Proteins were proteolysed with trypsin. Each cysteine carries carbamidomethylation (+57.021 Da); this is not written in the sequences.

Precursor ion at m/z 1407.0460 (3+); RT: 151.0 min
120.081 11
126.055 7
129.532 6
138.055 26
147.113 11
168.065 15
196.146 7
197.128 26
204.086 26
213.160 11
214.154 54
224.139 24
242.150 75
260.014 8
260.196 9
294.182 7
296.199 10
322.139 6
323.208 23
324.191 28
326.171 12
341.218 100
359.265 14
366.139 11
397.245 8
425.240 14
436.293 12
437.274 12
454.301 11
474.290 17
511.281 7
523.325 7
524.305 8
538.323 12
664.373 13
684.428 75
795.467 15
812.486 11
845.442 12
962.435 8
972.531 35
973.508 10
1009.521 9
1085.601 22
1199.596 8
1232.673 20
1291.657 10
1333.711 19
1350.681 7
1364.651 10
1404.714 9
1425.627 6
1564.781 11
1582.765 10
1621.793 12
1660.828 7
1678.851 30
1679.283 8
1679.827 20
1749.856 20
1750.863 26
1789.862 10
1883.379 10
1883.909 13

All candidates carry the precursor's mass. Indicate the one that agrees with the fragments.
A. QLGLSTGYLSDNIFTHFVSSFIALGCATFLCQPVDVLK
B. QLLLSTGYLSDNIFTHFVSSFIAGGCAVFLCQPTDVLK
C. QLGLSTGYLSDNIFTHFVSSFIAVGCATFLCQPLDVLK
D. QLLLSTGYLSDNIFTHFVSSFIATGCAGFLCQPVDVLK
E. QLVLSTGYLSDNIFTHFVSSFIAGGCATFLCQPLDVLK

QLVLSTGYLSDNIFTHFVSSFIAGGCATFLCQPLDVLK, candidate E. Matched b and y ions stand at 5 for A, 5 for B, 13 for C, 5 for D and 16 for E.

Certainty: 99%
Fragment matches: immonium F at 120.081 | y1 at 147.113 | int LV at 213.160 | a2 at 214.154 | b2-H2O at 224.139 | b2 at 242.150 | y2 at 260.196 | int TGY at 322.139 | b3-H2O at 323.208 | b3-NH3 at 324.191 | int PLD at 326.171 | b3 at 341.218 | y3 at 359.265 | int PLDV at 425.240 | b4-H2O at 436.293 | b4-NH3 at 437.274 | b4 at 454.301 | y4 at 474.290 | b5-H2O at 523.325 | b5-NH3 at 524.305 | int PLDVL at 538.323 | y6 at 684.428 | y7-NH3 at 795.467 | y7 at 812.486 | b8-NH3 at 845.442 | b18-H2O(2+) at 1009.521 | y9 at 1085.601 | y10 at 1232.673 | b12 at 1291.657 | y11 at 1333.711 | y13 at 1564.781 | y14 at 1621.793 | y15-H2O at 1660.828 | y16 at 1749.856 | y16 M+1 at 1750.863